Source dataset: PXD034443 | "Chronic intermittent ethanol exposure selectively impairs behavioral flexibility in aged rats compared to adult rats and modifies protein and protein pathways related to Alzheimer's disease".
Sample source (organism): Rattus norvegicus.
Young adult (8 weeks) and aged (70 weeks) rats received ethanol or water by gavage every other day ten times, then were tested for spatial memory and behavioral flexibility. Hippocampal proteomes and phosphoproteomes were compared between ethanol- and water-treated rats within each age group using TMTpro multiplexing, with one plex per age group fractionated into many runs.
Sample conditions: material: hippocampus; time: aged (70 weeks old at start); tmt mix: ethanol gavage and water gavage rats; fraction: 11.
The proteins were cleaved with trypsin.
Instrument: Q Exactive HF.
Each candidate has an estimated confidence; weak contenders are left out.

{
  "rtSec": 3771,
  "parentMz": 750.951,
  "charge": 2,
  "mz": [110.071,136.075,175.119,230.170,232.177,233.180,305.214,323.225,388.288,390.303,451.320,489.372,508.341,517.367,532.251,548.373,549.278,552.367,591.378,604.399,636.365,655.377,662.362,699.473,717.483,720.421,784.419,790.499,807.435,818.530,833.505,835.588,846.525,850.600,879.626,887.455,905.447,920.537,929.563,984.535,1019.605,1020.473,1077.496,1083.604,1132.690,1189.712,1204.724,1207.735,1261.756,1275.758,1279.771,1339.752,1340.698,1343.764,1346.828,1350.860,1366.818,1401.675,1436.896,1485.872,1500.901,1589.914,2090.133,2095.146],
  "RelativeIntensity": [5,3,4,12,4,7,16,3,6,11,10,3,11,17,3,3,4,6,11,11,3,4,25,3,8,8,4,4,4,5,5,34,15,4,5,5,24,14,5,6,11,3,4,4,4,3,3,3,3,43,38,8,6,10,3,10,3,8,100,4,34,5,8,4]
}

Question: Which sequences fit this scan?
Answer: (+304.21)-LVSLEM(+15.99)GK(+304.21)
Chance of being right: 99%
Close rivals: nothing close

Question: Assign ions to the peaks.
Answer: y1 = 451.320, y2 = 508.341, y3 = 655.377, y4 = 784.419, y6 = 984.535, y7 = 1083.604, b2 = 517.367, b3 = 604.399, b4 = 717.483, b5 = 846.525, y3-64 = 591.378, y4-64 = 720.421, y5-64 = 833.505, y6-64 = 920.537, y7-64 = 1019.605, b4-18 = 699.473, b6-64 = 929.563, a1 = 390.303, a2 = 489.372, a5 = 818.530, p = 1500.901, cleaved tag = 305.214